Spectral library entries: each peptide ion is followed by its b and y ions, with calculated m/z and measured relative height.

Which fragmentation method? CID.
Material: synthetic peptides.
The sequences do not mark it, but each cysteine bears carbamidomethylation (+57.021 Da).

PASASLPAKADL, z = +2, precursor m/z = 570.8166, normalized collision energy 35
169.097,4 (b2)
247.129,3 (y2)
256.129,6 (b3)
318.166,2 (y3)
327.166,7 (b4)
412.237,2 (b9 2+)
414.198,6 (b5)
446.261,7 (y4)
447.756,5 (b10 2+)
505.269,70 (b11 2+)
517.298,5 (y5)
522.290,1 (y11 2+)
527.282,22 (b6)
614.351,100 (y6)
624.335,1 (b7)
695.372,3 (b8)
727.435,19 (y7)
814.467,27 (y8)
823.467,6 (b9)
885.504,7 (y9)
894.504,5 (b10)
972.536,29 (y10)
1009.531,3 (b11)
1043.573,4 (y11)

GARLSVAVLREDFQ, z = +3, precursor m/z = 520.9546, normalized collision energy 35
294.145,5 (y2)
328.198,2 (b7 2+)
377.732,5 (b8 2+)
404.203,1 (y6 2+)
434.274,5 (b9 2+)
453.738,3 (y7 2+)
485.283,2 (b5)
489.256,2 (y8 2+)
512.325,9 (b10 2+)
538.214,1 (y4)
576.846,3 (b11 2+)
584.352,2 (b6)
634.359,16 (b12 2+)
638.848,1 (y11 2+)
655.389,4 (b7)
694.315,6 (y5)
707.894,100 (b13 2+)
716.899,2 (y12 2+)
754.457,2 (b8)
807.400,3 (y6)

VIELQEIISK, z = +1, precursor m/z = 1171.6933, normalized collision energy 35
342.202,6 (b3)
347.229,1 (y3)
455.286,15 (b4)
460.313,19 (y4)
583.345,16 (b5)
589.356,16 (y5)
712.388,95 (b6)
717.414,11 (y6)
825.472,100 (b7)
830.498,33 (y7)
938.556,27 (b8)
959.541,20 (y8)
1025.588,9 (b9)
1072.625,2 (y9)

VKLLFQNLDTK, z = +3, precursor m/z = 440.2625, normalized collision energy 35
147.113,2 (y1)
227.673,8 (b4 2+)
228.171,27 (b2)
238.639,2 (y4 2+)
248.160,82 (y2)
295.661,7 (y5 2+)
301.207,14 (b5 2+)
341.255,6 (b3)
359.690,25 (y6 2+)
363.187,41 (y3)
365.237,46 (b6 2+)
422.258,22 (b7 2+)
433.224,88 (y7 2+)
454.339,39 (b4)
476.271,29 (y4)
478.800,8 (b8 2+)
489.766,10 (y8 2+)
536.313,94 (b9 2+)
546.308,100 (y9 2+)
586.837,3 (b10 2+)
590.314,89 (y5)
601.407,41 (b5)
610.356,67 (y10 2+)
718.373,16 (y6)
729.466,10 (b6)
843.509,5 (b7)
865.441,7 (y7)

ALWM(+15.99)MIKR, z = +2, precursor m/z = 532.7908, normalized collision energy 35
175.119,13 (y1)
185.128,5 (b2)
303.214,10 (y2)
347.691,3 (y5 2+)
371.208,8 (b3)
416.298,15 (y3)
440.730,100 (y6 2+)
497.272,23 (y7 2+)
518.243,15 (b4)
547.338,23 (y4)
649.284,8 (b5)
694.374,23 (y5)
762.368,10 (b6)
880.453,31 (y6)